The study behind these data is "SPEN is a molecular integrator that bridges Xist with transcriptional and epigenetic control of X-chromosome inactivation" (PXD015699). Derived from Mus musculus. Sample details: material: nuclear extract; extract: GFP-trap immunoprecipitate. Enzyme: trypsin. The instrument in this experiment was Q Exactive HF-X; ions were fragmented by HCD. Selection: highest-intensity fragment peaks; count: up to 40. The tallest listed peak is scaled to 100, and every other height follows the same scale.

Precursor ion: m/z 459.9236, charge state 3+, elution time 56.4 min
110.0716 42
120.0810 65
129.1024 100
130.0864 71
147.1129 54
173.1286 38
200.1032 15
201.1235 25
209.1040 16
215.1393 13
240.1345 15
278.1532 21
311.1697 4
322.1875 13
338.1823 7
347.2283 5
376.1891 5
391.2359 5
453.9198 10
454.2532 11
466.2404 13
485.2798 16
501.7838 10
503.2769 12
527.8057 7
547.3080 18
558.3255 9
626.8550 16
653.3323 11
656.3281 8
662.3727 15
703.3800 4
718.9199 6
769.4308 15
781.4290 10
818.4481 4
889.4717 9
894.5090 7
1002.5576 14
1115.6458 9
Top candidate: QGVAQLKDFIMK
P(correct): 99%
Share of listed intensity explained: 58%
Bonds covered: 7 of 11
Source protein: Ras GTPase-activating protein 4 (Rasa4, Q6PFQ7)
Location: 533-544
Organism: Mus musculus
Observed mass: 1376.749 Da
Stretches of unproven order: Q1-V3, A4-Q5, D8-F9
Peak assignments: y1 +K = 147.1129, y2 +M = 278.1532, y3 +I = 391.2359, y5 +DF = 653.3323, y6 +K = 781.4290, y7 +L = 894.5090, y9++ +AQ = 547.3080, y1-H2O = 129.1024, y1-NH3 = 130.0864, y8-NH3++ = 503.2769, b4-H2O = 338.1823, b5-H2O = 466.2404, p-H2O+++ = 453.9198, int AQ = 200.1032, int DFI = 376.1891, immonium F = 120.0810, p-H2O+++ 13C = 454.2532
Probably co-isolated: TTVTLAHLLAAREDLSK (4+), giving y3 = 347.2283, y8 = 889.4717, y9 = 1002.5576, y10 = 1115.6458